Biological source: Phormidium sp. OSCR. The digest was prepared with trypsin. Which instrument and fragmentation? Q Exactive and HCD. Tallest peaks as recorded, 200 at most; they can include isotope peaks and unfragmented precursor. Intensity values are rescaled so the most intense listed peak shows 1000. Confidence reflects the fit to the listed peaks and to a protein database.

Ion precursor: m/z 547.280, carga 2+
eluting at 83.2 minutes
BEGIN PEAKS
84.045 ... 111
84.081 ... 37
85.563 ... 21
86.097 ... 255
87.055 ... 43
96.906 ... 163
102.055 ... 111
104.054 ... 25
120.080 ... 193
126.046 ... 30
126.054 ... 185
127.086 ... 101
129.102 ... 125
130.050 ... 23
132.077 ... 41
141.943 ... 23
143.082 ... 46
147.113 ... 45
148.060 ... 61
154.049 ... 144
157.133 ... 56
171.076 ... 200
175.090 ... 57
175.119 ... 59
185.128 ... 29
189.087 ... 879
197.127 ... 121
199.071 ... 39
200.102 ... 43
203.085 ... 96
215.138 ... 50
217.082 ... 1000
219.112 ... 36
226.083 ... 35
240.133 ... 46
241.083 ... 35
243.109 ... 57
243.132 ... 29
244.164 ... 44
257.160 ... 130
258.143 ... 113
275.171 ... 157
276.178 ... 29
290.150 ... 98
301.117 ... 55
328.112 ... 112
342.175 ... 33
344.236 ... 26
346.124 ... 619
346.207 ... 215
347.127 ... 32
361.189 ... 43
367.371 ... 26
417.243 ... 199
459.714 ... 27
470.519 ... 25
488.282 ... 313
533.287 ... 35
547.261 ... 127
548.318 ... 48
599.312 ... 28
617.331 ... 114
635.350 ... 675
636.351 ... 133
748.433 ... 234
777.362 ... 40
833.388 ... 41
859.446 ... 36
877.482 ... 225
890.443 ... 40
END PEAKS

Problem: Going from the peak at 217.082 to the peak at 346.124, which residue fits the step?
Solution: Taking the difference yields 129.042, in agreement with glutamate (E), residue mass 129.043.

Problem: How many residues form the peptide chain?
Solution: 10 residues long.

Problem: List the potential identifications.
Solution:
  SEEIFAAAQK (prob. 0.99)

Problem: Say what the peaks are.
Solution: imm. E-H2O 84.045, imm. K-NH3 84.081, imm. L/I 86.097, imm. E 102.055, imm. F 120.080, y1-H2O 129.102, int(AA) 143.082, y1 147.113, a2 189.087, b2-H2O 199.071, int(AQ) 200.102, int(EI-CO) 215.138, b2 217.082, int(FA) 219.112, int(EI) 243.132, y2-H2O 257.160, y2-NH3 258.143, y2 275.171, int(FAA) 290.150, b3-H2O 328.112, int(AAAQ) 342.175, b3 346.124, y3 346.207, b3 M+1 347.127, int(FAAA) 361.189, y4 417.243, y5 488.282, y6 635.350, y6 M+1 636.351, y7 748.433, y8 877.482

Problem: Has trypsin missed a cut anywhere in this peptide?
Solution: No missed cleavages.

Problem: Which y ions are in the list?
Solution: y1, y2, y3, y4, y5, y6, y7 and y8.

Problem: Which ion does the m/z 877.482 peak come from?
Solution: The m/z 877.482 peak is y8, meaning the last 8 residues (EIFAAAQK), charge 1+.

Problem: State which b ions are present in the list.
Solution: b2 and b3.